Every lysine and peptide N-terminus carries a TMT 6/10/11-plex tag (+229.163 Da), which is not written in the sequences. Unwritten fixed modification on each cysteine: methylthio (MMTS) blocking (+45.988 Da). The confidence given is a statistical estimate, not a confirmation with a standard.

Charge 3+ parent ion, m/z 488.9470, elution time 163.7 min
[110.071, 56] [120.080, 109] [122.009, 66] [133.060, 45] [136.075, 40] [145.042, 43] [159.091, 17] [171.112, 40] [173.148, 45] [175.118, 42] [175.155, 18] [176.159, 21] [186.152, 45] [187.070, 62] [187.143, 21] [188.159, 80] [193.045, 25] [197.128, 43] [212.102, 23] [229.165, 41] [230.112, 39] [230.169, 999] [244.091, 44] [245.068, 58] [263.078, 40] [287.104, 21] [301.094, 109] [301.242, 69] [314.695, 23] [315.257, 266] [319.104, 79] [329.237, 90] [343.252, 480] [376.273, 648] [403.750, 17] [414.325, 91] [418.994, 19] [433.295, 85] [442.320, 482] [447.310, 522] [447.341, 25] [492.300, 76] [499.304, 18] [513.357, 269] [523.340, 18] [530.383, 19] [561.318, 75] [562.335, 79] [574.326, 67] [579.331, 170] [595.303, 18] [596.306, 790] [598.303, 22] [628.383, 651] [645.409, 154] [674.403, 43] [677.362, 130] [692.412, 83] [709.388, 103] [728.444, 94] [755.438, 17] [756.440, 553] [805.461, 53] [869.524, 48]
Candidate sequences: {"IVADQLCAK": 0.99}
Mass error: -3.7 ppm | Explained intensity: 71% | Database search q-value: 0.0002 | Stretches of unproven order: none
Assignments:
* 376.273 = y1
* 447.310 = y2
* 596.306 = y3
* 709.388 = y4
* 343.252 = b1
* 442.320 = b2
* 513.357 = b3
* 628.383 = b4
* 756.440 = b5
* 869.524 = b6
* 315.257 = a1
* 414.325 = a2
* 728.444 = a5
* 171.112 = internal-VA
* 187.070 = internal-AD
* 244.091 = internal-DQ
* 230.169 = whole tag

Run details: The study covers Mus musculus and Rattus norvegicus. For digestion, trypsin was used. Measurements were performed with Q Exactive HF as the instrument.